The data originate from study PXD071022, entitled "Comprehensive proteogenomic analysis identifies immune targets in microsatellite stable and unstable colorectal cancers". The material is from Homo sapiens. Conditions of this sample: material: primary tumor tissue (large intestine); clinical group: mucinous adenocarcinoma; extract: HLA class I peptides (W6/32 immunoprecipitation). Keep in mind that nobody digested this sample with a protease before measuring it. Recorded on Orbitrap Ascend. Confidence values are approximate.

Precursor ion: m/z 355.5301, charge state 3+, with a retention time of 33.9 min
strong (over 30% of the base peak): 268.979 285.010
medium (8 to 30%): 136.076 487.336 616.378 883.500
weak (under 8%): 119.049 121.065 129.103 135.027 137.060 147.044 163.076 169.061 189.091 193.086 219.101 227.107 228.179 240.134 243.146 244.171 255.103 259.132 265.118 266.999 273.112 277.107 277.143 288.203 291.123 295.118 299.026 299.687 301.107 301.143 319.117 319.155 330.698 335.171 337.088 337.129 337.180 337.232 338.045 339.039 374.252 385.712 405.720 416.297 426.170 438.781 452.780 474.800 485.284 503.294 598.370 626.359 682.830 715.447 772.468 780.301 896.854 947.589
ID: YEGVEAKRI, secure
PTMs: none
Chemical formula: C47H77N13O15
Monoisotopic mass: 1063.5662 Da
Error: +2.1 ppm
Explained intensity: 25%
Bonds covered: 6 of 8
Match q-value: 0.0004
Residues the ladder does not order: Y1-E2, R8-I9
Peak identities:
| m/z | ion |
|---|---|
| 136.076 | Imm-Y |
| 244.171 | y4++ |
| 265.118 | a2 |
| 288.203 | y2 |
| 299.687 | y5-H2O++ |
| 416.297 | y3 |
| 485.284 | internal EAKR |
| 487.336 | y4 |
| 598.370 | y5-H2O |
| 616.378 | y5 |
| 715.447 | y6 |
| 772.468 | y7 |
| 883.500 | y8-H2O |